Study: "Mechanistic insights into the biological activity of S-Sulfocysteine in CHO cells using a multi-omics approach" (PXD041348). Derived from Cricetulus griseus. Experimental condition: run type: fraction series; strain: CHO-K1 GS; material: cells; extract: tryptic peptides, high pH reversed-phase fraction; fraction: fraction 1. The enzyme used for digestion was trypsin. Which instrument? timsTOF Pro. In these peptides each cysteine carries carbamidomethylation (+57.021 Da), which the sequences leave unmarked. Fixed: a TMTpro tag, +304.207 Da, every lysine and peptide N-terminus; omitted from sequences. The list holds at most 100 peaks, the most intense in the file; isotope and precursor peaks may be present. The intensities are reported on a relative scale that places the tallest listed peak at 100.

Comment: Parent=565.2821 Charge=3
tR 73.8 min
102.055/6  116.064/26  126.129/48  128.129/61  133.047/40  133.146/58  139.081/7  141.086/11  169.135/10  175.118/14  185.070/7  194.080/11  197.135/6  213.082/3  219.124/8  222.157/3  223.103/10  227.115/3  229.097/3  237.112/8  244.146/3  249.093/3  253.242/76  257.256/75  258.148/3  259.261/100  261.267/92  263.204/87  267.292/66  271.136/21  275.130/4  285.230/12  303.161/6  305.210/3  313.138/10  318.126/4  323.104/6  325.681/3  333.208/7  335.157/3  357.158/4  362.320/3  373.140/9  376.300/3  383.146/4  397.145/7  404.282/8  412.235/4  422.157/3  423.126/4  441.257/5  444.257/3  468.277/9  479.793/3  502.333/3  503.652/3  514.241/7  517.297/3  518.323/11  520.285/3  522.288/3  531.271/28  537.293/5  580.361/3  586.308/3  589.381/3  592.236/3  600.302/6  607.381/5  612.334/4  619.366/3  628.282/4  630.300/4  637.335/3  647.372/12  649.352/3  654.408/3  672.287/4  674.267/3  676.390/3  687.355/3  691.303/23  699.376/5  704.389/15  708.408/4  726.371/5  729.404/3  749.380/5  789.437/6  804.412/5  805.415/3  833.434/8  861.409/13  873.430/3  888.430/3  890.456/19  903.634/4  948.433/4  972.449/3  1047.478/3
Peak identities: 102.055: immonium E, 126.129: tag reporter, 128.129: tag reporter, 133.146: tag reporter, 175.118: y1, 318.126: y2-NH3, 404.282: b1, 514.241: y4-NH3, 518.323: b2, 531.271: y4, 619.366: a3, 647.372: b3, 674.267: y5-NH3, 687.355: b4-NH3, 691.303: y5, 704.389: b4, 833.434: b5, 861.409: y7, 873.430: b6-NH3, 890.456: b6, 972.449: y8-H2O, 1047.478: y9
Ranking:
- VNEGEGICPVCR: 99%
Formula: C63[13C]7H117N19[15N]2O23S2; Calculated mass: 1692.8248 Da; Intensity explained: 28%; Backbone bonds with an ion: 9 of 11; Order taken from the database: P9-C11